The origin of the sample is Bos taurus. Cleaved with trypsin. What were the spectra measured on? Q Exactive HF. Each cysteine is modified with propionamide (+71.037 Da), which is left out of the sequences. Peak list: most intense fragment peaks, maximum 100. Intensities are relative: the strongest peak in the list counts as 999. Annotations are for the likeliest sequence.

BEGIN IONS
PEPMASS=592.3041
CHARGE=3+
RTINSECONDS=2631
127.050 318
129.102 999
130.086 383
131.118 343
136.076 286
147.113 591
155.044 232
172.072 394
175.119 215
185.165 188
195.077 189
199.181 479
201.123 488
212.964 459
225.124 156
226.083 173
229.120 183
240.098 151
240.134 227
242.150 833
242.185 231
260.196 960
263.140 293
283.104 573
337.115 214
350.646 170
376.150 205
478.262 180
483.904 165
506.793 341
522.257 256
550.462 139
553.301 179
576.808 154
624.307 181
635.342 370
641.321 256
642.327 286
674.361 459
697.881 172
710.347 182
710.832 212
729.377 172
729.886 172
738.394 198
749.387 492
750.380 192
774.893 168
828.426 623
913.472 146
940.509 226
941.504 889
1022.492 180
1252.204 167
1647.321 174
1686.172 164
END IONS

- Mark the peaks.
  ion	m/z
y1-H2O	129.102
y1-NH3	130.086
y1	147.113
b2-NH3	155.044
b2	172.072
y2-H2O	242.185
y2	260.196
b3-NH3	283.104
y4	522.257
y9^2	553.301
y5	635.342
y11^2	674.361
y12-NH3^2	729.886
y12^2	738.394
y6	749.387

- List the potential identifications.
  GNQQLEKDLNLM[Oxidation]DIK [99%]

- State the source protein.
  IQ motif containing GTPase activating protein 2 (IQGAP2, A0AAA9TLU6), residues 821 to 835.